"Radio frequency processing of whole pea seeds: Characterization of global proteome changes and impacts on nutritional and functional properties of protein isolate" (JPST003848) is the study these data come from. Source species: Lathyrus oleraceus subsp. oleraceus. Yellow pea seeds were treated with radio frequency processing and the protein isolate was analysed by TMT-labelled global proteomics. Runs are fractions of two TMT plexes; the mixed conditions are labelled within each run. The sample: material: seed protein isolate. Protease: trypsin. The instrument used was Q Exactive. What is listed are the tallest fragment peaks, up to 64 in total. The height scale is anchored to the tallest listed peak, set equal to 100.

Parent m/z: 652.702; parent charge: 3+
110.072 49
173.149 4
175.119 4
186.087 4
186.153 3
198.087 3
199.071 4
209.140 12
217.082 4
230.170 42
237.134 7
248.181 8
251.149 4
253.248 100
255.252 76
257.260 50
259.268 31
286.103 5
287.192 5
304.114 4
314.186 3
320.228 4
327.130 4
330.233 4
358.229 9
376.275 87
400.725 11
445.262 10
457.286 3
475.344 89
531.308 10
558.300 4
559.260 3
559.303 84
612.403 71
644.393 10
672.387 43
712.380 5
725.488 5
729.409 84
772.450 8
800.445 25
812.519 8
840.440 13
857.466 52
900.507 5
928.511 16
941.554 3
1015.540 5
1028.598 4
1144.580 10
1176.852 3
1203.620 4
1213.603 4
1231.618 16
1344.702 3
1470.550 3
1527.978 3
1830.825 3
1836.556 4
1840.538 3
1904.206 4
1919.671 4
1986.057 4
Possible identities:
  [TMT6plex]-GASNLGAGASESLHVK[TMT6plex] (99%)
Formula: C78[13C]8H144N22[15N]2O27
Monoisotopic mass: 1955.0842 Da
Share of listed intensity explained: 71%
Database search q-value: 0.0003
Observed mass: 1955.084 Da
Order not shown by the fragments: none
Explained peaks:
110.072 49 imm H
173.149 4 unassigned
175.119 4 unassigned
186.087 4 int(GAG)
186.153 3 unassigned
198.087 3 unassigned
199.071 4 int(SE-H2O)
209.140 12 int(HV-CO)
217.082 4 int(SE)
230.170 42 whole tag
237.134 7 int(HV)
248.181 8 unassigned
251.149 4 int(LH)
253.248 100 unassigned
255.252 76 unassigned
257.260 50 unassigned
259.268 31 unassigned
286.103 5 int(SES-H2O)
287.192 5 b1
304.114 4 int(SES)
314.186 3 unassigned
320.228 4 unassigned
327.130 4 unassigned
330.233 4 a2
358.229 9 b2
376.275 87 y1
400.725 11 unassigned
445.262 10 b3
457.286 3 unassigned
475.344 89 y2
531.308 10 a4
558.300 4 unassigned
559.260 3 unassigned
559.303 84 b4
612.403 71 y3
644.393 10 a5
672.387 43 b5
712.380 5 b6-NH3
725.488 5 y4
729.409 84 b6
772.450 8 a7
800.445 25 b7
812.519 8 y5
840.440 13 b8-NH3
857.466 52 b8
900.507 5 a9
928.511 16 b9
941.554 3 y6
1015.540 5 b10
1028.598 4 y7
1144.580 10 b11
1176.852 3 unassigned
1203.620 4 a12
1213.603 4 b12-H2O
1231.618 16 b12
1344.702 3 b13
1470.550 3 unassigned
1527.978 3 unassigned
1830.825 3 unassigned
1836.556 4 unassigned
1840.538 3 unassigned
1904.206 4 unassigned
1919.671 4 unassigned
1986.057 4 unassigned